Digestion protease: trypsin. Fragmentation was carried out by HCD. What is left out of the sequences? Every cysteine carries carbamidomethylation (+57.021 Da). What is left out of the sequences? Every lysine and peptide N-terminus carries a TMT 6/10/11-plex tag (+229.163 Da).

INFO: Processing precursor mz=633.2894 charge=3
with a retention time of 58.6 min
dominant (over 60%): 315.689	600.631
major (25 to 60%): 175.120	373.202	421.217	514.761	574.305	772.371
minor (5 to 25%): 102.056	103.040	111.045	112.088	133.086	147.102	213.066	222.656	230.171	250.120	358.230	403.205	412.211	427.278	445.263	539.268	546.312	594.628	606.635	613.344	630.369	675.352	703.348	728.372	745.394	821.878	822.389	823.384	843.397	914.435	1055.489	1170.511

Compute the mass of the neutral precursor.
The calculation (m/z − 1.00728) × 3 returns 1896.846 Da.

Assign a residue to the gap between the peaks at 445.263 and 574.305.
Gap 129.042: glutamate (E), residue mass 129.043.

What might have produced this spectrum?
QSEES(+79.97)PADDGELRR
Probability: 99%

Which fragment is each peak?
175.120 -> y1, 222.656 -> y3^2, 630.369 -> y5, 315.689 -> y5^2, 745.394 -> y6, 373.202 -> y6^2, 514.761 -> y9^2, 358.230 -> b1, 445.263 -> b2, 574.305 -> b3, 703.348 -> b4, 427.278 -> y3-NH3, 613.344 -> y5-NH3, 728.372 -> y6-NH3, 843.397 -> y7-NH3, 914.435 -> y8-NH3, 772.371 -> b5-H3PO4, 1055.489 -> b8-H3PO4, 1170.511 -> b9-H3PO4, 546.312 -> a3, 675.352 -> a4, 600.631 -> precursor-H3PO4^3, 102.056 -> imm. E, 112.088 -> imm. R-NH3, 230.171 -> tag ion